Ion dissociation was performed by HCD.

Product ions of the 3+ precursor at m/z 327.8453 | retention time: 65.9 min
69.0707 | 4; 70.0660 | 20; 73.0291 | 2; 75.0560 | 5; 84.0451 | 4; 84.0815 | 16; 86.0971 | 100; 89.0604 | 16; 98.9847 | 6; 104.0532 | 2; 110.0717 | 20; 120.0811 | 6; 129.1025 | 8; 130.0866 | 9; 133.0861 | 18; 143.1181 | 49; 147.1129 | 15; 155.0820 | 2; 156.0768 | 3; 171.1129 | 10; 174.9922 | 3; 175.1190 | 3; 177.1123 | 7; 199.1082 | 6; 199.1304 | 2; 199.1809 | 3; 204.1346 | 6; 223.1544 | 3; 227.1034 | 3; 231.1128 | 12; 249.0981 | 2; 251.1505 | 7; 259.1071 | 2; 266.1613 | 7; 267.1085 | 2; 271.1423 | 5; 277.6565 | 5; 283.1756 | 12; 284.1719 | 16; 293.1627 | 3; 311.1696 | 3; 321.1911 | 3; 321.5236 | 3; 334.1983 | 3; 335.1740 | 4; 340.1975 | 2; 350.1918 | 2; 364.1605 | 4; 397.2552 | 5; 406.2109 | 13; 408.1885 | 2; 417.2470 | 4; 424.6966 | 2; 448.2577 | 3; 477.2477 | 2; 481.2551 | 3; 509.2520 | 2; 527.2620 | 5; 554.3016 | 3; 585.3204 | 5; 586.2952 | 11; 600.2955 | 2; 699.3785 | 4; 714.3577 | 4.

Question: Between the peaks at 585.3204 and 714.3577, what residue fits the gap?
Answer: Gap 129.0373: glutamate (E), residue mass 129.0426.

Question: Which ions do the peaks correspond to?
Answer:
  70.0660 immonium P
  84.0451 immonium E-H2O
  84.0815 immonium K-NH3
  86.0971 immonium L/I
  104.0532 immonium M
  110.0717 immonium H
  129.1025 y1-H2O
  130.0866 y1-NH3
  143.1181 a2
  147.1129 y1
  171.1129 b2
  199.1082 PE-CO internal
  204.1346 y2
  223.1544 HL-CO internal
  227.1034 PE internal
  249.0981 EH-H2O internal
  251.1505 HL internal
  267.1085 EH internal
  271.1423 y7³⁺
  293.1627 y5²⁺
  335.1740 y3
  364.1605 PEH internal
  406.2109 y7²⁺
  448.2577 y4
  477.2477 IPEH internal
  585.3204 y5
  714.3577 y6

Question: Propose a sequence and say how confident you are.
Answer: GIPEHLMGK (high, 99%)